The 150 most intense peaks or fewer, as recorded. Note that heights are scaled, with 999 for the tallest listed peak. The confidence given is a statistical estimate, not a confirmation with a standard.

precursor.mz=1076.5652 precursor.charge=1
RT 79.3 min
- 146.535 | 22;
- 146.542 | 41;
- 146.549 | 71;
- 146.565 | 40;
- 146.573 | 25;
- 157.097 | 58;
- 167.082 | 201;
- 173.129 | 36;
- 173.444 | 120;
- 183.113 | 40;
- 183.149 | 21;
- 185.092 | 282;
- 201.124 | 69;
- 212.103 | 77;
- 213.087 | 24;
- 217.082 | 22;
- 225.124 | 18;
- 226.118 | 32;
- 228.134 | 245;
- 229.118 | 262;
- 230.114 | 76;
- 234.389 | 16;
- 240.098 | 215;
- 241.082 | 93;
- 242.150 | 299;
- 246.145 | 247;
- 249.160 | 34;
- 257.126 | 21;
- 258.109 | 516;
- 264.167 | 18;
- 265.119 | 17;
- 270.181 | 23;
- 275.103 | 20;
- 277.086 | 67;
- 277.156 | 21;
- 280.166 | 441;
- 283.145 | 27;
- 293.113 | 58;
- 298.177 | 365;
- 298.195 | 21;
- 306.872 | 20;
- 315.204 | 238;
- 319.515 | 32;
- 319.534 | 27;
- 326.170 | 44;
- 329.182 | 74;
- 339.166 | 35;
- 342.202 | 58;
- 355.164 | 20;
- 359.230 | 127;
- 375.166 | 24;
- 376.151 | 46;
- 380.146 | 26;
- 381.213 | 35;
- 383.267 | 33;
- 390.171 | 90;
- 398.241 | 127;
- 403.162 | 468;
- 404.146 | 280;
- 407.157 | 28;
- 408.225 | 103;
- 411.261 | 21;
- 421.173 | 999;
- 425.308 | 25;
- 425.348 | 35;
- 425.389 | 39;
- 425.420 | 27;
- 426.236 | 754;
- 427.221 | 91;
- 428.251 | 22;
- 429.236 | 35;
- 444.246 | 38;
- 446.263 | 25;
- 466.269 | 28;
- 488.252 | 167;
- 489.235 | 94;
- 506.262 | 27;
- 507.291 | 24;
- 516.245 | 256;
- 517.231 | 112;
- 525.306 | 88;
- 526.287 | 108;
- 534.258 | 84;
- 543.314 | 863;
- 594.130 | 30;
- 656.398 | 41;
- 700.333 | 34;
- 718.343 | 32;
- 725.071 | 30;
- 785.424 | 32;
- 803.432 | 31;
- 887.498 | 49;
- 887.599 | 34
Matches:
1. QEYLPSLQV (0.98)
PTMs: none
Cleavages seen: 6 of 8
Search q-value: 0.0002
Measured neutral mass: 1075.558 Da
Fragment annotation: 246.15 y2, 359.23 y3, 446.26 y4, 543.31 y5, 656.40 y6, 258.11 b2, 421.17 b3, 534.26 b4, 718.34 b6, 228.13 y2-H2O, 428.25 y4-H2O, 429.24 y4-NH3, 525.31 y5-H2O, 526.29 y5-NH3, 516.25 b4-H2O, 517.23 b4-NH3, 700.33 b6-H2O, 230.11 a2, 506.26 a4, 280.17 internal-LPS-H2O, 298.18 internal-LPS, 329.18 internal-SLQ, 411.26 internal-LPSL, 426.24 internal-PSLQ

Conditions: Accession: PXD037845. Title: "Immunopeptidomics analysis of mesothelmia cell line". Species: Homo sapiens. HLA class I immunopeptidome of a patient-derived epithelioid mesothelioma cell line, explored to find candidate tumor antigens (cancer testis antigens, endogenous retrovirus-derived and modified peptides) for vaccines. HLA-I peptides were immunoprecipitated from one cell line and fractionated into 10 pooled RP-HPLC fractions, each analysed by LC-MS/MS. A protease was not used on the sample before the peptides were measured. Measured on Orbitrap Fusion.